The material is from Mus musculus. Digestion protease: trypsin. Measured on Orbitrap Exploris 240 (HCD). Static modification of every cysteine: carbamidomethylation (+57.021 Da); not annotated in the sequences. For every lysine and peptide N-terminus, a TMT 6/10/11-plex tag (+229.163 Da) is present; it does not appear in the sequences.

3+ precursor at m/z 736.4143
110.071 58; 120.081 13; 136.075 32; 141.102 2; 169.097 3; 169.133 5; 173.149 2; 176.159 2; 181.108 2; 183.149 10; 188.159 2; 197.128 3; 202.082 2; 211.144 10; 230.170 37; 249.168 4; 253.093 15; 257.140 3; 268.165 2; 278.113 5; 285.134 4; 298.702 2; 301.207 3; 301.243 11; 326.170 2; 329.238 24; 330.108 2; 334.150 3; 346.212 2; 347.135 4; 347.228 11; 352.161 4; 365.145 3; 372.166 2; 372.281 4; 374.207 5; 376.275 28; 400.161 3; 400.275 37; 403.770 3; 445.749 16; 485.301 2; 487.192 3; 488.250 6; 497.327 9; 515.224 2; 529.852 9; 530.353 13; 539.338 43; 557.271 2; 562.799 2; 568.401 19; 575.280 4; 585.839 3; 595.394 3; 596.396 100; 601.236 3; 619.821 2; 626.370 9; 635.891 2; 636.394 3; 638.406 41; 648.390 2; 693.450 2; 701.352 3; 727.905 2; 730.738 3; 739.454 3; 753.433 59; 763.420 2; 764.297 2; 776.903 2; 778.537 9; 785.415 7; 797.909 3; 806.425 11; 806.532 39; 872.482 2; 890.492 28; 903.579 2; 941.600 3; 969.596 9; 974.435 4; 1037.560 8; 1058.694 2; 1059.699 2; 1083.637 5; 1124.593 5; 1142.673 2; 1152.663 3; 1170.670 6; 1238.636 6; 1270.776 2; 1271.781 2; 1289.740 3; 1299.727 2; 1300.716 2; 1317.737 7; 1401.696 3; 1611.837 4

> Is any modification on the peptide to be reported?
None.

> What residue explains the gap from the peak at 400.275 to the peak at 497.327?
The residue mass of proline (P) is 97.053, which matches the gap of 97.052.

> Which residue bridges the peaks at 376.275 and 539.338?
A difference of 163.063 is observed; it matches tyrosine (Y), residue mass 163.063.

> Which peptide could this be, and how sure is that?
{"VAPVPLYNSFHDVYK": "99%"}

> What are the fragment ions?
  596.396 b4
  753.433 y4
  110.071 H immonium
  539.338 y2
  638.406 y3
  806.532 b6
  230.170 cleaved tag
  400.275 b2
  136.075 Y immonium
  890.492 y5
  376.275 y1
  329.238 b1
  568.401 a4
  445.749 y5++
  253.093 internal HD
  120.081 F immonium
  301.243 a1
  806.425 y11++
  211.144 internal PL
  183.149 internal PL-CO
  778.537 a6
  497.327 b3
  969.596 b7
  1037.560 y6
  785.415 b12++
  1317.737 b10
  1170.670 b9
  488.250 internal PLYN
  1238.636 y8
  169.133 internal PV-CO
  1124.593 y7
  278.113 internal YN
  374.207 internal PLY
  1083.637 b8
  1611.837 y11
  352.161 internal HDV
  372.281 a2
  285.134 internal FH
  347.135 internal YNS-H2O
  575.280 internal PLYNS
  197.128 internal PV
  400.161 internal FHD
  1401.696 y9
  941.600 a7
  487.192 internal SFHD
  797.909 y11-NH3++
  169.097 internal AP
  701.352 y9++
  365.145 internal YNS
  1289.740 a10
  257.140 internal FH-CO
  1152.663 b9-H2O
  730.738 parent-NH3+++
  202.082 internal NS
  727.905 b11++
  693.450 b5
  562.799 y7++
  1142.673 a9
  268.165 internal APV
  776.903 b12-NH3++
  372.166 internal SFH
  515.224 internal HDVY
  1300.716 b10-NH3
  619.821 y8++
  141.102 internal AP-CO
  1299.727 b10-H2O
  872.482 y5-H2O
Further peaks fit a co-eluting peptide: APLDIPVPDPVKEK, charge 3, m/z 735.79; its peaks: b4 626.370, b5 739.454, y5 1058.694, y7 1270.776